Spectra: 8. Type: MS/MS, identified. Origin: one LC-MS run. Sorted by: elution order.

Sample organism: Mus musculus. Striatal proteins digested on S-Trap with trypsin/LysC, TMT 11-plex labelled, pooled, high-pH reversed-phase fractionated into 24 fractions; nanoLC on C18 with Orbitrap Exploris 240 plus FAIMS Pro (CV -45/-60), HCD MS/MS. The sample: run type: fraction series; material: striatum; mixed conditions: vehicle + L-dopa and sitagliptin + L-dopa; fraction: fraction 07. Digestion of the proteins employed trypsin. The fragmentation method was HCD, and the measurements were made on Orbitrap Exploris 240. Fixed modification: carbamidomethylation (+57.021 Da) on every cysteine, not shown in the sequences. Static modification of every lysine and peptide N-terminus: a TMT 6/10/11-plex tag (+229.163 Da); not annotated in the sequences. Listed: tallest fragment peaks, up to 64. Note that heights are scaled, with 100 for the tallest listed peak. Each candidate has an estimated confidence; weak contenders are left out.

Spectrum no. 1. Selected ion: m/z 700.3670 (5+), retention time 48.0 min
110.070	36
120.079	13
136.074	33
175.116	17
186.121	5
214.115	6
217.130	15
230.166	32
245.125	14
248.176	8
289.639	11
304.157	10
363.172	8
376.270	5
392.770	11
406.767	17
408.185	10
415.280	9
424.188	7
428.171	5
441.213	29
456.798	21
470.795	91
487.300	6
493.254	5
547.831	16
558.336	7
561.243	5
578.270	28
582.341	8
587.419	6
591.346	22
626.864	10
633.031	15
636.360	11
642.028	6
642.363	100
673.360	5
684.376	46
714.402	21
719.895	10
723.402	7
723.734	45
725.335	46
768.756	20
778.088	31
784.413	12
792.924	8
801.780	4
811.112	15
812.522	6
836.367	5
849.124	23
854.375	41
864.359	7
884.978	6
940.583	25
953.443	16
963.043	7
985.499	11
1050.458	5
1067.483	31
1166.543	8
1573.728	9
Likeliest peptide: KGPAQPGSADAEKPFYVNVEFHHER (99%)
Error: -13.5 ppm; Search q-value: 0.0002
Ions assigned: 175.116 = y1 | 304.157 = y2 | 441.213 = y3 | 578.270 = y4 | 289.639 = y4^2+ | 725.335 = y5 | 363.172 = y5^2+ | 854.375 = y6 | 953.443 = y7 | 1067.483 = y8 | 1166.543 = y9 | 1573.728 = y12 | 587.419 = b1 | 812.522 = b4 | 406.767 = b4^2+ | 940.583 = b5 | 470.795 = b5^2+ | 547.831 = b7^2+ | 591.346 = b8^2+ | 626.864 = b9^2+ | 684.376 = b10^2+ | 719.895 = b11^2+ | 784.413 = b12^2+ | 963.043 = b13^2+ | 642.363 = b13^3+ | 723.734 = b15^3+ | 778.088 = b16^3+ | 811.112 = b17^3+ | 849.124 = b18^3+ | 424.188 = y3-17 | 561.243 = y4-17 | 836.367 = y6-18 | 1050.458 = y8-17 | 582.341 = b8-18^2+ | 186.121 = int(VN-28) | 214.115 = int(VN) | 217.130 = int(PF-28) | 245.125 = int(PF) | 408.185 = int(PFY) | 428.171 = int(PGSAD) | 487.300 = int(EK) | 558.336 = int(AEK) | 673.360 = int(DAEK) | 110.070 = H immonium | 120.079 = F immonium | 136.074 = Y immonium | 230.166 = whole tag

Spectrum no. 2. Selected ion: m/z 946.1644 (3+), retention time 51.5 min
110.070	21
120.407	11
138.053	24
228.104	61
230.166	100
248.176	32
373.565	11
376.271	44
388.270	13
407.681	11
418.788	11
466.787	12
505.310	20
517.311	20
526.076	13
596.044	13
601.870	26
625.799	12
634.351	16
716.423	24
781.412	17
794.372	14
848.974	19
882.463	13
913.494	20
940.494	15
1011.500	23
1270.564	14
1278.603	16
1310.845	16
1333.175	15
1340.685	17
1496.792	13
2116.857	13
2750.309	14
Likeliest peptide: SVTVTQKVEEHEETFEEK (90%)
Error: -14.0 ppm; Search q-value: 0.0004
Ions assigned: 376.271 = y1 | 505.310 = y2 | 634.351 = y3 | 781.412 = y4 | 882.463 = y5 | 1011.500 = y6 | 517.311 = b3 | 601.870 = b7^2+ | 848.974 = b11^2+ | 913.494 = b12^2+ | 388.270 = a2 | 940.494 = prec-17^3+ | 110.070 = H immonium | 230.166 = whole tag

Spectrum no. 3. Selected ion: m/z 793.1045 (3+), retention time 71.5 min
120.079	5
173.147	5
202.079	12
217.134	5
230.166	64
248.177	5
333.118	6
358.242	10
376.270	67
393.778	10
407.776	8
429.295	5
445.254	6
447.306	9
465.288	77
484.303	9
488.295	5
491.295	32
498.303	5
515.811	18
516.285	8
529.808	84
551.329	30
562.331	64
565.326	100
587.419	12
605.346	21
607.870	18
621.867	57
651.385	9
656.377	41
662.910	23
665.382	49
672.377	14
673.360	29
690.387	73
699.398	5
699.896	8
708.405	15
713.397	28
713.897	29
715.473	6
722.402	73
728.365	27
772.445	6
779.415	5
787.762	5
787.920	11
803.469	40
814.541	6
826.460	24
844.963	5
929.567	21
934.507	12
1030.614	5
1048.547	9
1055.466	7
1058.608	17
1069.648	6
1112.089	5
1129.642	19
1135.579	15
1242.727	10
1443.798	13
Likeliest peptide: KQVDEALSNMIQADK (99%)
Error: -15.7 ppm; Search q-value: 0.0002
Ions assigned: 376.270 = y1 | 491.295 = y2 | 562.331 = y3 | 690.387 = y4 | 803.469 = y5 | 934.507 = y6 | 1048.547 = y7 | 1135.579 = y8 | 587.419 = b1 | 715.473 = b2 | 358.242 = b2^2+ | 814.541 = b3 | 407.776 = b3^2+ | 929.567 = b4 | 465.288 = b4^2+ | 1058.608 = b5 | 529.808 = b5^2+ | 1129.642 = b6 | 565.326 = b6^2+ | 1242.727 = b7 | 621.867 = b7^2+ | 665.382 = b8^2+ | 1443.798 = b9 | 722.402 = b9^2+ | 787.920 = b10^2+ | 672.377 = y4-18 | 673.360 = y4-17 | 656.377 = b8-18^2+ | 713.397 = b9-18^2+ | 779.415 = b10-17^2+ | 1030.614 = a5 | 202.079 = int(SN) | 333.118 = int(SNM) | 230.166 = whole tag | 713.897 = b9-18^2+ M+1

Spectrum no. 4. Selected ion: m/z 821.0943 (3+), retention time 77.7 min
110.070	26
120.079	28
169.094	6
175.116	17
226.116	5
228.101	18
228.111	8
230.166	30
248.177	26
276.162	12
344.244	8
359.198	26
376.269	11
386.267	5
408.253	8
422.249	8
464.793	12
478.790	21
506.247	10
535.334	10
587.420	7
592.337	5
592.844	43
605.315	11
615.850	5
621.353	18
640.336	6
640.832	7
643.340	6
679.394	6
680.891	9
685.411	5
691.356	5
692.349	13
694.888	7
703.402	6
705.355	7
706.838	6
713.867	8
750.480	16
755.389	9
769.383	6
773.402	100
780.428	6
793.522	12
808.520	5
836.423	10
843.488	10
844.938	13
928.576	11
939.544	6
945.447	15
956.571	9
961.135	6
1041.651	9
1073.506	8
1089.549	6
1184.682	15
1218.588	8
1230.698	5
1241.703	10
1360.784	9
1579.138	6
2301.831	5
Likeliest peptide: RPVGGFLLDGFQGDPAVTETR (99%)
Error: -14.3 ppm; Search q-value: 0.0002
Ions assigned: 175.116 = y1 | 276.162 = y2 | 506.247 = y4 | 605.315 = y5 | 773.402 = y7 | 945.447 = y9 | 1073.506 = y10 | 386.267 = b1 | 843.488 = b6 | 422.249 = b6^2+ | 956.571 = b7 | 478.790 = b7^2+ | 535.334 = b8^2+ | 1184.682 = b9 | 592.844 = b9^2+ | 1241.703 = b10 | 621.353 = b10^2+ | 694.888 = b11^2+ | 844.938 = b14^2+ | 755.389 = y7-18 | 679.394 = b5-17 | 939.544 = b7-17 | 836.423 = b14-17^2+ | 928.576 = a7 | 169.094 = int(PA) | 120.079 = F immonium | 230.166 = whole tag

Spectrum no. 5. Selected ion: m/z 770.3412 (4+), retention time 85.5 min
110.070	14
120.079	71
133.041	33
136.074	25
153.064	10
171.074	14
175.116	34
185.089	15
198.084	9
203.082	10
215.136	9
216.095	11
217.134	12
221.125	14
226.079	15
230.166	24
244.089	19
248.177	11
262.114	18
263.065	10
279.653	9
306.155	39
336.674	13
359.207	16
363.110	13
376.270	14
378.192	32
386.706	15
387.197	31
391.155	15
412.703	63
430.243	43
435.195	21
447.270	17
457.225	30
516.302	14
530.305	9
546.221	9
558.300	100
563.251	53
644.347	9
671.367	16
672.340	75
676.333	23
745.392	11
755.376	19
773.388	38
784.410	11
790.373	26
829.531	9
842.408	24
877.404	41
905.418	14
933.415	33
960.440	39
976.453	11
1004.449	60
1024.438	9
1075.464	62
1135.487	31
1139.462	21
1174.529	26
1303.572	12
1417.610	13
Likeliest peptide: EAQNTCAMLTTFNEVDM(ox)SNIQEMR (99%)
Error: -13.3 ppm; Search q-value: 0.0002
Ions assigned: 175.116 = y1 | 306.155 = y2 | 435.195 = y3 | 563.251 = y4 | 676.333 = y5 | 790.373 = y6 | 877.404 = y7 | 1024.438 = y8 | 1139.462 = y9 | 359.207 = b1 | 430.243 = b2 | 558.300 = b3 | 672.340 = b4 | 773.388 = b5 | 933.415 = b6 | 1004.449 = b7 | 1135.487 = b8 | 546.221 = y4-17 | 960.440 = y8-64 | 1075.464 = y9-64 | 1174.529 = y10-64 | 1303.572 = y11-64 | 1417.610 = y12-64 | 755.376 = b5-18 | 530.305 = a3 | 644.347 = a4 | 745.392 = a5 | 905.418 = a6 | 976.453 = a7 | 198.084 = int(NT-18) | 203.082 = int(AM) | 215.136 = int(LT) | 216.095 = int(NT) | 226.079 = int(NE-18) | 244.089 = int(NE) | 262.114 = int(FN) | 263.065 = int(DM(ox)) | 363.110 = int(CAM) | 391.155 = int(FNE) | 120.079 = F immonium | 133.041 = C(cam) immonium | 230.166 = whole tag

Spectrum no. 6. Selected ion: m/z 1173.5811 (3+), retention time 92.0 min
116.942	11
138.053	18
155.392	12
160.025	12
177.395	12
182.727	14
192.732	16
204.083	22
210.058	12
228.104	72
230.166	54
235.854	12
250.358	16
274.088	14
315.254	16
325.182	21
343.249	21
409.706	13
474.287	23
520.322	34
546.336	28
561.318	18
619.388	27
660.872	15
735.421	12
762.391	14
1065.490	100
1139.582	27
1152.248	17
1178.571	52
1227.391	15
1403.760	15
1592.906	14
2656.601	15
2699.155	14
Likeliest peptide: LMSSNSTDLPLNIECFM(ox)NDKDVSGK (90%)
Error: -14.1 ppm; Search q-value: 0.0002
Ions assigned: 520.322 = y3 | 619.388 = y4 | 546.336 = y6^2+ | 660.872 = y8^2+ | 343.249 = b1 | 474.287 = b2 | 561.318 = b3 | 762.391 = b5 | 1065.490 = b8 | 1178.571 = b9 | 1403.760 = y9-64 | 315.254 = a1 | 1152.248 = prec-64^3+ | 325.182 = int(PLN) | 230.166 = whole tag

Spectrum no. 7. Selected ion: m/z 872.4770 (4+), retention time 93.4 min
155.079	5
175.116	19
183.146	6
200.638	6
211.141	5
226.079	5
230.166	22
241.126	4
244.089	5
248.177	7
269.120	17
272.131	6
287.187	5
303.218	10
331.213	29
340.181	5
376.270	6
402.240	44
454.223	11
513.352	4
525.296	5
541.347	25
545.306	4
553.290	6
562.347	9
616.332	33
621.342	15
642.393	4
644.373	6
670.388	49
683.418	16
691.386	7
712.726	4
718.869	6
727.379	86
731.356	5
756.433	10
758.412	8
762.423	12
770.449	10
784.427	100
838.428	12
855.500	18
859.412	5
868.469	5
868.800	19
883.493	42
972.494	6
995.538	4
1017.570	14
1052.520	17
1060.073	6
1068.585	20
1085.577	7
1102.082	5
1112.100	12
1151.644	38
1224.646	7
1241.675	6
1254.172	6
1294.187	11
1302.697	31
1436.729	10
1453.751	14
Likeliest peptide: TPLENVPGNLSPIKDPDRLLQDVDINR (99%)
Error: -13.1 ppm; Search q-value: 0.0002
Ions assigned: 175.116 = y1 | 402.240 = y3 | 616.332 = y5 | 731.356 = y6 | 859.412 = y7 | 972.494 = y8 | 1085.577 = y9 | 1241.675 = y10 | 621.342 = y10^2+ | 1453.751 = y12 | 727.379 = y12^2+ | 1068.585 = y16^2+ | 712.726 = y16^3+ | 1112.100 = y17^2+ | 1254.172 = y20^2+ | 1302.697 = y21^2+ | 868.800 = y21^3+ | 331.213 = b1 | 541.347 = b3 | 670.388 = b4 | 784.427 = b5 | 883.493 = b6 | 1017.570 = b15^2+ | 272.131 = y2-17 | 1224.646 = y10-17 | 1436.729 = y12-17 | 718.869 = y12-17^2+ | 1060.073 = y16-17^2+ | 1294.187 = y21-17^2+ | 303.218 = a1 | 513.352 = a3 | 642.393 = a4 | 756.433 = a5 | 855.500 = a6 | 155.079 = int(PG) | 183.146 = int(PL-28) | 211.141 = int(PL) | 226.079 = int(EN-18) | 244.089 = int(EN) | 269.120 = int(PGN) | 340.181 = int(PLE) | 454.223 = int(PLEN) | 553.290 = int(PLENV) | 683.418 = int(PIKD) | 230.166 = whole tag

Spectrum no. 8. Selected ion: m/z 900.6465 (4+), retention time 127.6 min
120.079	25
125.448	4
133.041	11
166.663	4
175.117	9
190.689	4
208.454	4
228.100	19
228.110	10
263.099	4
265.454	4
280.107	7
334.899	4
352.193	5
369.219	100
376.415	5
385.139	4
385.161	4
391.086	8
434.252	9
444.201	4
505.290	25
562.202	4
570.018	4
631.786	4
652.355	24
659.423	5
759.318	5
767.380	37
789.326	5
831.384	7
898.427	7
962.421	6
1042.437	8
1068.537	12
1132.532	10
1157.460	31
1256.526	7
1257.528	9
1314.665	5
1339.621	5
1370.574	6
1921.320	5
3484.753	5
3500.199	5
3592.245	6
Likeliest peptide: GFAFDCDDVNFTTDNLCFVGLMSM(ox)IDPPR (85%); GFAFDCDDVNFTTDNLCFVGLM(ox)SMIDPPR (5%)
Positional isomers that this scan does not fully resolve.
Error: -14.2 ppm
Ions assigned, taking the likeliest candidate: 175.117 = y1 | 369.219 = y3 | 831.384 = y7 | 962.421 = y8 | 1132.532 = y10 | 434.252 = b2 | 505.290 = b3 | 652.355 = b4 | 767.380 = b5 | 1042.437 = b7 | 1157.460 = b8 | 1256.526 = b9 | 1370.574 = b10 | 352.193 = y3-17 | 898.427 = y8-64 | 1068.537 = y10-64 | 1314.665 = y12-64 | 263.099 = int(FD) | 391.086 = int(DCD) | 444.201 = int(TDNL) | 120.079 = F immonium | 133.041 = C(cam) immonium | 1257.528 = b9 M+1